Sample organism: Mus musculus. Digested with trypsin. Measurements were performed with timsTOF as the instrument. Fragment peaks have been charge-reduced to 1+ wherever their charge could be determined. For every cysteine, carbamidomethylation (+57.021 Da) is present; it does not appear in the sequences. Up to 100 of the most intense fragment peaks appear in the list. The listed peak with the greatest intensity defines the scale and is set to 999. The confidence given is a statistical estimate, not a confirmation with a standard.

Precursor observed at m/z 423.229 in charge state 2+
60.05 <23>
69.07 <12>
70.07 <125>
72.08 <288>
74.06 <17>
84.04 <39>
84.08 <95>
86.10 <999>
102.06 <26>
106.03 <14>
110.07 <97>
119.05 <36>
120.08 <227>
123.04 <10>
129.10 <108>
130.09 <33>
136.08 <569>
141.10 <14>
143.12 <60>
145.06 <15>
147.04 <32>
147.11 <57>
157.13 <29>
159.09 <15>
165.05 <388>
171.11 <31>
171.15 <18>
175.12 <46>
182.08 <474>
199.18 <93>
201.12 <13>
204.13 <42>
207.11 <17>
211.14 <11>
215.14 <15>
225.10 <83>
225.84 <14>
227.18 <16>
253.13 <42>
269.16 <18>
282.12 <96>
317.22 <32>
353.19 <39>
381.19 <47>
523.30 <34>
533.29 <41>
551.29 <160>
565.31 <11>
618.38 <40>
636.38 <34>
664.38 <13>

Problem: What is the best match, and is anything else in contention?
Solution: SHGVLGLY (0.95)

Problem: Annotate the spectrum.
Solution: a1 = 60.05 | imm V = 72.08 | imm L/I = 86.10 | imm H = 110.07 | imm Y = 136.08 | internal-LG-CO = 143.12 | internal-LG = 171.11 | y1 = 182.08 | b2 = 225.10 | b3 = 282.12 | a4 = 353.19 | b4 = 381.19 | a6 = 523.30 | b6-H2O = 533.29 | b6 = 551.29 | a7 = 636.38 | b7 = 664.38

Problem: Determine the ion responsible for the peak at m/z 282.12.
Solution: m/z 282.12 is labelled b3, which refers to the first 3 residues (SHG), charge 1+.

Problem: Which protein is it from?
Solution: Tricarboxylate transport protein, mitochondrial (Slc25a1, Q8JZU2), residues 77 to 84.